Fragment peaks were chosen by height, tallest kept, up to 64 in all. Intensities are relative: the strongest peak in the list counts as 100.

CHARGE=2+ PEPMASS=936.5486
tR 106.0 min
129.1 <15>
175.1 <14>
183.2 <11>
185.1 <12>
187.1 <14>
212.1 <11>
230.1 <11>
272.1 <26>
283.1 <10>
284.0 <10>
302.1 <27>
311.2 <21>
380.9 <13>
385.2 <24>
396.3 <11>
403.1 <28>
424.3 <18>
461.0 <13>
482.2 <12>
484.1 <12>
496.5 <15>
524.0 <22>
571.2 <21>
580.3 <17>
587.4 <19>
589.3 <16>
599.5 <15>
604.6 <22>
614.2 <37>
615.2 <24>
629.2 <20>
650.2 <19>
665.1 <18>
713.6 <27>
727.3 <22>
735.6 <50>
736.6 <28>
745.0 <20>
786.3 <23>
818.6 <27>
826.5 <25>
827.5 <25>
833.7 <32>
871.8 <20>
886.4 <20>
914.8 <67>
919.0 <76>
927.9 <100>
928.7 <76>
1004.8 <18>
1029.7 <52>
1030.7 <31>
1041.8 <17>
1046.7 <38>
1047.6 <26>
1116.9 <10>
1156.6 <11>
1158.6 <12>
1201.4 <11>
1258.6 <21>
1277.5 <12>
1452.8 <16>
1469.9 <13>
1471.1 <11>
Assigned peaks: y1 (175.1), y2 (272.1), y3 (385.2), y9 (1046.7), y9++ (524.0), y10++ (580.3), y13 (1469.9), y13++ (735.6), b2 (302.1), b3 (403.1), b7 (826.5), y13-NH3 (1452.8), b2-H2O (284.0), b4-H2O (482.2), a5 (571.2), prec-H2O++ (927.9), y9 isotope (1047.6)
What it could be:
  (ac)-MQTPVNIPVPVLRLPR (firm, 99%)
Formula: C85H146N24O21S
Precursor error: +0.6 ppm
Bond coverage: 7 of 15
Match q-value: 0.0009
Organism: Homo sapiens
Order not shown by the fragments: M1-Q2, P4-N6, P8-R13

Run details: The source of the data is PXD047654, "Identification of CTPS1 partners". Sample organism: Homo sapiens. Sample details: strain: HEK293T; material: cells; extract: GFP-Trap immunoprecipitate, on-bead tryptic digest. Cleavage enzyme: trypsin. Acquired on Orbitrap Fusion with HCD. The fragment scans are low resolution (about ±0.5 m/z).